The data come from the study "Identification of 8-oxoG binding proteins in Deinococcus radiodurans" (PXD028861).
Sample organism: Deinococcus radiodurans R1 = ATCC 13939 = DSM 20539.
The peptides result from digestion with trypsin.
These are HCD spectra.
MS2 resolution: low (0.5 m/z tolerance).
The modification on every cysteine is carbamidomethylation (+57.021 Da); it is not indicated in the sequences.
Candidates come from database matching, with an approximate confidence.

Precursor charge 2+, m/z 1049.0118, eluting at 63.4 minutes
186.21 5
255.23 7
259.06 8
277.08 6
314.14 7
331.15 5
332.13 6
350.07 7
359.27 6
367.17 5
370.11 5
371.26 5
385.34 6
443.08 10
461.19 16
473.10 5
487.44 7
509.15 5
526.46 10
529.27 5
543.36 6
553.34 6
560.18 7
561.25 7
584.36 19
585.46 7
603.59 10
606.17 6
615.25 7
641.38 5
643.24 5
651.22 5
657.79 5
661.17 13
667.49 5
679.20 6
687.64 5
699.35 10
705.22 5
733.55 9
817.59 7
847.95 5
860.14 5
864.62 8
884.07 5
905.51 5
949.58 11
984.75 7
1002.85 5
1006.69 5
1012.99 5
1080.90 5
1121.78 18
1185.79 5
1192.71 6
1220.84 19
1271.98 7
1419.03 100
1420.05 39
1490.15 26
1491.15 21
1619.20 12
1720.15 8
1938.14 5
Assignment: EM[Oxidation]TTEAPTVTATTYPALQR (0.99)
Modifications: oxidation on M2; Elemental formula: C89H145N23O33S; Calculated monoisotopic mass: 2096.0096 Da; Precursor error: -0.3 ppm; Explained intensity: 51%; Bond coverage: 10 of 18; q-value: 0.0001; Source protein: Thiosulfate sulfurtransferase (DR_0217, Q9RXT9); Protein positions: 123-141; Order not fixed by the main ion series: M2-T3, P7-T8, T10-A11, T12-Y14, A16-R19
Fragment assignments:
186.21 5 ?
255.23 7 ?
259.06 8 ?
277.08 6 ?
314.14 7 ?
331.15 5 ?
332.13 6 ?
350.07 7 ?
359.27 6 ?
367.17 5 ?
370.11 5 ?
371.26 5 ?
385.34 6 ?
443.08 10 ?
461.19 16 b4-H2O
473.10 5 ?
487.44 7 y4
509.15 5 ?
526.46 10 ?
529.27 5 ?
543.36 6 ?
553.34 6 ?
560.18 7 ?
561.25 7 ?
584.36 19 y5
585.46 7 y5 13C
603.59 10 ?
606.17 6 ?
615.25 7 ?
641.38 5 ?
643.24 5 ?
651.22 5 ?
657.79 5 ?
661.17 13 ?
667.49 5 ?
679.20 6 ?
687.64 5 ?
699.35 10 ?
705.22 5 ?
733.55 9 ?
817.59 7 ?
847.95 5 ?
860.14 5 ?
864.62 8 ?
884.07 5 ?
905.51 5 ?
949.58 11 y8
984.75 7 y18^2
1002.85 5 y9-H2O
1006.69 5 ?
1012.99 5 ?
1080.90 5 ?
1121.78 18 y10
1185.79 5 ?
1192.71 6 ?
1220.84 19 y11
1271.98 7 ?
1419.03 100 y13
1420.05 39 y13 13C
1490.15 26 y14
1491.15 21 y14 13C
1619.20 12 y15
1720.15 8 y16
1938.14 5 ?